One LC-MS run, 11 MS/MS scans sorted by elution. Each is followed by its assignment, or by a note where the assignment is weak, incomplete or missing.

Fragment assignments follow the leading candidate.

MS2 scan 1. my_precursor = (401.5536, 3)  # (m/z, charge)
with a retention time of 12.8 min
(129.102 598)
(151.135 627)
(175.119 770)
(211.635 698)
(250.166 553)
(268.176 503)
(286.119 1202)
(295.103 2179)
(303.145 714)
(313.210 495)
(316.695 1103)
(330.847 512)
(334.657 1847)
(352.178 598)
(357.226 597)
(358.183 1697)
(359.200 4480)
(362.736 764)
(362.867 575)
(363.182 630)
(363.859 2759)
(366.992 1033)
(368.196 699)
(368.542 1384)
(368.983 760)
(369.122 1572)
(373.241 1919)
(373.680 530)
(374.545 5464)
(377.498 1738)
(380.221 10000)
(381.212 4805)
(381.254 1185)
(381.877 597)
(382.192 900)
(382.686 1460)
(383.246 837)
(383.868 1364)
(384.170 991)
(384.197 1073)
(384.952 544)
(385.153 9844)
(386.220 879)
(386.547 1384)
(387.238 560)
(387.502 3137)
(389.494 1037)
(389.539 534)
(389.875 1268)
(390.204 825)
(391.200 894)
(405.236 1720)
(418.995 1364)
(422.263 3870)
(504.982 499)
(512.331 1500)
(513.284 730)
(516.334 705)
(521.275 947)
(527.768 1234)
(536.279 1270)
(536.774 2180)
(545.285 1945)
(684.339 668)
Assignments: y4 = 521.28, y5 +Y = 684.34, y6(2+) +P = 391.20, b3 +KRH = 422.26, b3(2+) = 211.64, b8(2+) = 536.28, y6-CH4SO(2+) = 359.20, y6-NH3(2+) = 382.69, b2-NH3 = 268.18, b3-NH3 = 405.24, b8-NH3(2+) = 527.77, parent-CH4SO(3+) = 380.22
Top candidate: KRHPYKM[Oxidation]NL (0.90)

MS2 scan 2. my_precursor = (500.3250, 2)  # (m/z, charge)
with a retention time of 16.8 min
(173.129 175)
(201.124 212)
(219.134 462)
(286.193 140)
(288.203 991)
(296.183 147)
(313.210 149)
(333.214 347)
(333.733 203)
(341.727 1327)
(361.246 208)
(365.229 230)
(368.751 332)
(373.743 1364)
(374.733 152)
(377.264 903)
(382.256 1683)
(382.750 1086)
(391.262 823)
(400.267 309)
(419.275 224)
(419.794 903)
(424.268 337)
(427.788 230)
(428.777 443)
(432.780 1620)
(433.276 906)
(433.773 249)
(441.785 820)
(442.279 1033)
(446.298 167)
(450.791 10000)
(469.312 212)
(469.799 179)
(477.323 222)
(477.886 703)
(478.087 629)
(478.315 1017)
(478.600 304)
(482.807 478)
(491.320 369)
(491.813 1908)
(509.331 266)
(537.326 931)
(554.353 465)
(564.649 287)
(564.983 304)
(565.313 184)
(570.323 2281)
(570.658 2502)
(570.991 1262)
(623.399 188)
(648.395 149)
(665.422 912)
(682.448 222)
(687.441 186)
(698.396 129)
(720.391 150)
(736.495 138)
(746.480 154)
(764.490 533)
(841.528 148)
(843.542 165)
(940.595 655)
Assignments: y2 +TV = 219.13, y4 +KV = 446.30, y7 +AGI = 687.44, y8 +R = 843.54, b2 +RR = 313.21, b5 +AGI = 554.35, b6 +K = 682.45, b6(2+) = 341.73, b7(2+) +V = 391.26, b8(2+) +T = 441.79, y2-H2O = 201.12, b2-NH3 = 296.18, b5-NH3 = 537.33, b6-NH3 = 665.42, b6-NH3(2+) = 333.21, b7-NH3 = 764.49, b7-H2O(2+) = 382.26, b7-NH3(2+) = 382.75, b8-H2O(2+) = 432.78, b8-NH3(2+) = 433.28, parent-H2O(2+) = 491.32, parent-NH3(2+) = 491.81
Top candidate: RRAGIKVTV (0.99)

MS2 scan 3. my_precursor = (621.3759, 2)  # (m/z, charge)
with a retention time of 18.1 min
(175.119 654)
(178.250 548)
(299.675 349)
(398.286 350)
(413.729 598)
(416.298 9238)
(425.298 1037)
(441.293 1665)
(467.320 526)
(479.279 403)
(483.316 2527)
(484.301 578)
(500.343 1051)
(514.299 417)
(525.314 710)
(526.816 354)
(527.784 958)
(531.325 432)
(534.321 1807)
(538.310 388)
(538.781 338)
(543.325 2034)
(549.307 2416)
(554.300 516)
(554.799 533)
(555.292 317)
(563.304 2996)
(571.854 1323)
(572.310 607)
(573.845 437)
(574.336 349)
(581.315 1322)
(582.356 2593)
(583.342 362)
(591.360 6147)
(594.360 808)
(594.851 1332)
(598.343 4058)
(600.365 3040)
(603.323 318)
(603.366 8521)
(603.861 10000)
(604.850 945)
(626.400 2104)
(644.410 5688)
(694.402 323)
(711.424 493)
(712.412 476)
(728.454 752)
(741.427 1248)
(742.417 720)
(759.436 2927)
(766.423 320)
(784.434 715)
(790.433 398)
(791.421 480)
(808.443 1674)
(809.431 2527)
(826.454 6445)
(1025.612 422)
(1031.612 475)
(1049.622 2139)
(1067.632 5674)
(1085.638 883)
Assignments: y1 +R = 175.12, y3 +LK = 416.30, y4 +D = 531.33, y5 +I = 644.41, y6 +D = 759.44, b4 = 483.32, b5 +D = 598.34, b5(2+) = 299.68, b6 +I = 711.42, b7 +D = 826.45, b7(2+) = 413.73, b9 +LK = 1067.63, b9(2+) = 534.32, y3-H2O = 398.29, y4-NH3 = 514.30, y5-H2O = 626.40, y6-H2O = 741.43, y6-NH3 = 742.42, b5-NH3 = 581.32, b6-NH3 = 694.40, b7-H2O = 808.44, b7-NH3 = 809.43, b9-H2O = 1049.62, b9-H2O(2+) = 525.31
Top candidate: GRIRDIDLKR (0.98)

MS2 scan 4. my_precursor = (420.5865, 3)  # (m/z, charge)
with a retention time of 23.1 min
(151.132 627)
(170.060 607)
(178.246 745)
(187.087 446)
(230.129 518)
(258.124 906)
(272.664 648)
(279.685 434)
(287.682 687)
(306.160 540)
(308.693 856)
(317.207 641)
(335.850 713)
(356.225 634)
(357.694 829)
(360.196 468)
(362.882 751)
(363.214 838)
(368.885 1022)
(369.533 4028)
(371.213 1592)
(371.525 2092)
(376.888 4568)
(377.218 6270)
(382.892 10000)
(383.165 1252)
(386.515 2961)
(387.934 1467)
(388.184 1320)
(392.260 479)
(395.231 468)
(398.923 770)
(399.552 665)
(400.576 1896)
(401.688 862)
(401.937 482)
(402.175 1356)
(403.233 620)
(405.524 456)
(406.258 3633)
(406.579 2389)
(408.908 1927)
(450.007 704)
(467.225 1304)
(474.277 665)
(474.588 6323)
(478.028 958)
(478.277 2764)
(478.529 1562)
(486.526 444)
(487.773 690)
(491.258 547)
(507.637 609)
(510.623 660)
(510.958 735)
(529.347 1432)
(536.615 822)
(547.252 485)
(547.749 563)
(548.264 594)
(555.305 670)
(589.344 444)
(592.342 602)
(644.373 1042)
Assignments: y4 = 529.35, y5 +D = 644.37, y7(2+) +FR = 474.28, b4(2+) = 308.69, b5-NH3(2+) = 357.69
Top candidate: RRFRDQIRL (0.90)

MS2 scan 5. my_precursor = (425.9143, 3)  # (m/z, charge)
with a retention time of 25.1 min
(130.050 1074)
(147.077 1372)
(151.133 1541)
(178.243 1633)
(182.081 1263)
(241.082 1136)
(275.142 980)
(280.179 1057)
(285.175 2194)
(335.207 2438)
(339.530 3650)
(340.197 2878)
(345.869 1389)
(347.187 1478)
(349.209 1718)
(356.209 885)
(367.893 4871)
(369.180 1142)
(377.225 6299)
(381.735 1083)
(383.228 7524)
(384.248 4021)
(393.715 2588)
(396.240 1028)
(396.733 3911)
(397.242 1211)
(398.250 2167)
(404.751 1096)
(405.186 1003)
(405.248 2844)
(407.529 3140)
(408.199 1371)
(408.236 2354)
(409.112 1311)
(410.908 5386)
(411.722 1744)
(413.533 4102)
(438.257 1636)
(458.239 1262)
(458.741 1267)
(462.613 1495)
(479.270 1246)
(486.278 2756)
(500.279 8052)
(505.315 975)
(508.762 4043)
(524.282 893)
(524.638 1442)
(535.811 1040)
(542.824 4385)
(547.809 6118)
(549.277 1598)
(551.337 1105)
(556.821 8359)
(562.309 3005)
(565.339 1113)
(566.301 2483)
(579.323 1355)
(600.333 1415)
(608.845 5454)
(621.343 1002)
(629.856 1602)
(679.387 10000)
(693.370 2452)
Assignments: y1 +Q = 147.08, y4 +RYL = 579.32, b3 +RRA = 384.25, b6(2+) +ALE = 349.21, b9(2+) +RYL = 565.34, y1-NH3 = 130.05, y4-NH3 = 562.31, b4-NH3 = 438.26, b5-NH3 = 551.34, b6-H2O = 679.39, b6-H2O(2+) = 340.20, b8-NH3(2+) = 500.28, b9-NH3(2+) = 556.82
Top candidate: RRAALERYLQ (0.90)

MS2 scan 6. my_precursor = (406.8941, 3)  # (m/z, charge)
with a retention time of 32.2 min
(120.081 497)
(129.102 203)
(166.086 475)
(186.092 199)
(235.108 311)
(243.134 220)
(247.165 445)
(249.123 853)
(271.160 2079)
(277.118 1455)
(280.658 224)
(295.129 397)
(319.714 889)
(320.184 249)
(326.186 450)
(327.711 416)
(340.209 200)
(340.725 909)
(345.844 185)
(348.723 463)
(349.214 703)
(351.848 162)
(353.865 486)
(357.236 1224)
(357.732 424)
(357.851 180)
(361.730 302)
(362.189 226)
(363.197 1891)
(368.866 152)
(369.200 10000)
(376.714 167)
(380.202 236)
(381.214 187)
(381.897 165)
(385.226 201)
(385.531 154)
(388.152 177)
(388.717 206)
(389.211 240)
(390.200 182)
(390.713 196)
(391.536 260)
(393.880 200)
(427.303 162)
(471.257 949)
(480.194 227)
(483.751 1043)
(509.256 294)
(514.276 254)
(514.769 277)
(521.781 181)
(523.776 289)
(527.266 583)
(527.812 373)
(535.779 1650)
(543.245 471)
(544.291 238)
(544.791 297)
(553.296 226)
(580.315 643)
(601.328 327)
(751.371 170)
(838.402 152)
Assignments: b5(2+) = 348.72, b8(2+) +DFE = 544.29, y2-H2O = 243.13, y3-H2O = 390.20, b5-NH3(2+) = 340.21, b7-NH3(2+) = 471.26, b8-NH3(2+) = 535.78, F immonium = 120.08, b8(2+) isotope = 544.79
Top candidate: RRNLRDFEL (0.85)

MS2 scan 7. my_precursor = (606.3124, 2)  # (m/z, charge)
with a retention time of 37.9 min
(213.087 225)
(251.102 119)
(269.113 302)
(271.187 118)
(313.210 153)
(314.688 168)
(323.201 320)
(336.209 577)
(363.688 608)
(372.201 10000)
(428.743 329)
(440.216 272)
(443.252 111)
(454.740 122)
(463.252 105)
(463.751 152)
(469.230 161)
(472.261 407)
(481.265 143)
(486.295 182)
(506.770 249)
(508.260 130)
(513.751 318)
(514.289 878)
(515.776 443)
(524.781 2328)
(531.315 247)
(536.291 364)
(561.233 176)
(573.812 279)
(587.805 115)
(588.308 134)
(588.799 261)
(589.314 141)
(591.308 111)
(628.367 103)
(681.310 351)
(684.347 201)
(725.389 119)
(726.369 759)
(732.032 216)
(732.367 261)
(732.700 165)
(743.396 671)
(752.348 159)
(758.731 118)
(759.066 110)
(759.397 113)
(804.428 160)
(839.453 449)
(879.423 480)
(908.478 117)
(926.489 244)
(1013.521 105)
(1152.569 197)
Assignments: y2 +SY = 269.11, y4 +IS = 469.23, y6 +PD = 681.31, y7 +A = 752.35, b2 +RR = 313.21, b4 +FA = 531.32, b5 +P = 628.37, b5(2+) = 314.69, b6 +D = 743.40, b6(2+) = 372.20, b7(2+) +I = 428.74, b8(2+) +S = 472.26, b9(2+) +S = 515.78, y2-H2O = 251.10, b3-NH3 = 443.25, b4-NH3 = 514.29, b6-H2O = 725.39, b6-NH3 = 726.37, b6-NH3(2+) = 363.69, b7-NH3 = 839.45, b8-NH3 = 926.49, b8-H2O(2+) = 463.25, b8-NH3(2+) = 463.75, b9-NH3 = 1013.52, b9-H2O(2+) = 506.77, internal-PD = 213.09
Top candidate: RRFAPDISSY (0.99)

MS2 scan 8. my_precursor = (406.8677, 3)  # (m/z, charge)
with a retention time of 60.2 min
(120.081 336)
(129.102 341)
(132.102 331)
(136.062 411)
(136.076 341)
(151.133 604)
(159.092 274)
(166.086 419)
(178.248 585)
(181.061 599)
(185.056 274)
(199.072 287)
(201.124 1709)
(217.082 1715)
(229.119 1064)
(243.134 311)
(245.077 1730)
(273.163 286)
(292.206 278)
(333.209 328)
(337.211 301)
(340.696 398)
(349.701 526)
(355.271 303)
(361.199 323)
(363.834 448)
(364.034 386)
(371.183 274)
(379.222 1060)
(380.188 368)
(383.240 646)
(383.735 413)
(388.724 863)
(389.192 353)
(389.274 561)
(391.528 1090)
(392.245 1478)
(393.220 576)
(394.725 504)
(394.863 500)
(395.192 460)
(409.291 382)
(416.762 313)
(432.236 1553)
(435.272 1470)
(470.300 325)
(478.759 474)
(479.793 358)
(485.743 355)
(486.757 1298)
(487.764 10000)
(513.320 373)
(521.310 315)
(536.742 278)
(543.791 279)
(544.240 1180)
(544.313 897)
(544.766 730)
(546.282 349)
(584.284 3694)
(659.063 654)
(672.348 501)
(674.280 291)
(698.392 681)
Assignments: y2 +RW = 361.20, y3 +A = 432.24, y4(2+) +L = 273.16, y5(2+) +K = 337.21, y6(2+) +D = 394.73, y7(2+) +W = 487.76, b2 +DE = 245.08, b5 +WDK = 674.28, y7-H2O(2+) = 478.76, a2 = 217.08, W immonium = 159.09
Top candidate: DEWDKLARW (0.99)

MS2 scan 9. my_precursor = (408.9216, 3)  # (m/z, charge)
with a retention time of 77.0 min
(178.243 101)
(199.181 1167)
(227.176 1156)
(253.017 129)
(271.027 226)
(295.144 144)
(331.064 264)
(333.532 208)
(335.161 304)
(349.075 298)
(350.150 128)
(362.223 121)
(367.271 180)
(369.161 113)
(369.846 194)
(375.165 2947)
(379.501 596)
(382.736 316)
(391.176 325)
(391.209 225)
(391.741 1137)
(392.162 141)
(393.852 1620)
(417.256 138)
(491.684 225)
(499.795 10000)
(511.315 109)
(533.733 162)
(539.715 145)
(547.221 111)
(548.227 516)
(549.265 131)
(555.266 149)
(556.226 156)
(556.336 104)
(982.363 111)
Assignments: y8(2+) = 499.80, y8(3+) = 333.53, y9(2+) +L = 556.34, b2 +IL = 227.18, a2 = 199.18
Top candidate: ILPIKFPHLF (0.60)

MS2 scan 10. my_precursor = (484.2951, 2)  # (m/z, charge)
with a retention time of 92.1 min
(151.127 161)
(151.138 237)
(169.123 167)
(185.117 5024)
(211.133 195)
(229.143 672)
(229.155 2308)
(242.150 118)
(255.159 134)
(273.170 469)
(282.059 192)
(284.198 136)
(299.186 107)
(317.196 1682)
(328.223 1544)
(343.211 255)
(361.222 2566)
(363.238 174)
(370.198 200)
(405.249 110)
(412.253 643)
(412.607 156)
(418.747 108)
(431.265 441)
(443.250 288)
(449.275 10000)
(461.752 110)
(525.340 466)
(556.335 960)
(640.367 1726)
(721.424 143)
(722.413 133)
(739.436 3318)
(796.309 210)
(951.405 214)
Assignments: y2 +PL = 229.16, y3 +V = 328.22, y4 +D = 443.25, y5 +L = 556.34, b3 +GLL = 284.20, b4 +Q = 412.25, b5 +L = 525.34, b6 +D = 640.37, b7 +V = 739.44, b7-H2O = 721.42, b7-NH3 = 722.41
Top candidate: GLLQLDVPL (0.99)

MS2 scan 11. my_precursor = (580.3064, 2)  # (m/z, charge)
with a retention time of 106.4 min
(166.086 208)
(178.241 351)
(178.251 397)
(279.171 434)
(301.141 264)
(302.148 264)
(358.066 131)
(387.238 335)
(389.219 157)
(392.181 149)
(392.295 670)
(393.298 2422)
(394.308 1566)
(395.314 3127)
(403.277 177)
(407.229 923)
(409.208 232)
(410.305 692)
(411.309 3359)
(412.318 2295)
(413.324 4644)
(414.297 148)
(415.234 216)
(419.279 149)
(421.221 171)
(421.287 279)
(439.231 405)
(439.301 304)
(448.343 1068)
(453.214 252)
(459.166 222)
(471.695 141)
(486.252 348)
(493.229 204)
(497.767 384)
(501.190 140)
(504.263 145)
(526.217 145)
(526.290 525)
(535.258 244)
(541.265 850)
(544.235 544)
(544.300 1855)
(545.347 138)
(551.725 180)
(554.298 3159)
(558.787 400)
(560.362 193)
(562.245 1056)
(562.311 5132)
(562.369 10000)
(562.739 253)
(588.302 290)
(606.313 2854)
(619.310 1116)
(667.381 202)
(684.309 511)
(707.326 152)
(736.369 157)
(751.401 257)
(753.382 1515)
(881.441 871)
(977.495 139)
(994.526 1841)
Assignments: y1 +F = 166.09, y2 +I = 279.17, y3 +Q = 407.23, y4 +F = 554.30, y5 +I = 667.38, b3 +LYD = 392.18, b4 +T = 493.23, b5 +I = 606.31, b6 +F = 753.38, b7 +Q = 881.44, b8 +I = 994.53, y3-H2O = 389.22, y6-NH3 = 751.40, b5-H2O = 588.30, b8-NH3 = 977.50
Top candidate: LYDTIFQIF (0.99)

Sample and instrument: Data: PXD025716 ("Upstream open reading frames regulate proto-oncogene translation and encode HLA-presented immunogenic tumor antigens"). Taxonomy: Homo sapiens. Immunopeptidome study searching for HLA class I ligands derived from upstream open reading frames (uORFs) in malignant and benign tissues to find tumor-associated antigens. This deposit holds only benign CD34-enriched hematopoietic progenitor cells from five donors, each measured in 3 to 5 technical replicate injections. The sample: material: CD34-enriched hematopoietic progenitor cells from mobilized blood; clinical group: benign (no hematological malignancy); extract: HLA class I peptides (W6/32 immunoaffinity); method: nano-LC-MS/MS, Orbitrap Fusion Lumos, CID, positive. Peptides analyzed as is, no protease digest. Fragmentation was done with CID.